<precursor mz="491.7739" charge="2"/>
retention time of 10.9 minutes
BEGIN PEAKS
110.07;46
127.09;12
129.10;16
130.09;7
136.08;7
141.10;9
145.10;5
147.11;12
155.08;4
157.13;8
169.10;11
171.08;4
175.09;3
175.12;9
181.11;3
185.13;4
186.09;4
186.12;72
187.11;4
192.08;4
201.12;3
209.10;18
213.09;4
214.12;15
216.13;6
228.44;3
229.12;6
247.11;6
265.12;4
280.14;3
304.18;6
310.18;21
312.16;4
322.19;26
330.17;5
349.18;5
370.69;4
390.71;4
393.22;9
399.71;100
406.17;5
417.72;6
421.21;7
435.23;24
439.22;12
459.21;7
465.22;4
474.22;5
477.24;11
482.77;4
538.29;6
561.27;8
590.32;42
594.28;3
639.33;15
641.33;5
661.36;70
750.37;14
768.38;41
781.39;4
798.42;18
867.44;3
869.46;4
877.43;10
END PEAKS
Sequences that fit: {"LAHALQSSR": "very strong"}
PTMs: none; Calculated monoisotopic mass: 981.5356 Da; Intensity explained: 51%; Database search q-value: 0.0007; Neutral mass: 981.533 Da; Cleavage: one end was not made by the enzyme; Residues the ladder does not order: none
Annotation:
mz,ion
399.71,y(7)(2+)
661.36,y(6)
110.07,imm(H)
590.32,y(5)
322.19,b(3)
435.23,y(8)(2+)
209.10,int AH
798.42,y(7)
477.24,y(4)
393.22,b(4)
175.12,y(1)
157.13,a(2)
304.18,b(3)-18
349.18,y(3)
482.77,precursor-18(2+)
781.39,y(7)-17
869.46,y(8)
390.71,y(7)-18(2+)
185.13,b(2)
181.11,int AH-28
280.14,int AHA

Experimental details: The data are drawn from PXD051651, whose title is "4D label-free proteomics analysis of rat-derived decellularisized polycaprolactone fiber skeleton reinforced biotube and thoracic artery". The specimen is from Rattus norvegicus. Proteins were cut into peptides with trypsin. Which instrument and fragmentation? Orbitrap Fusion and HCD.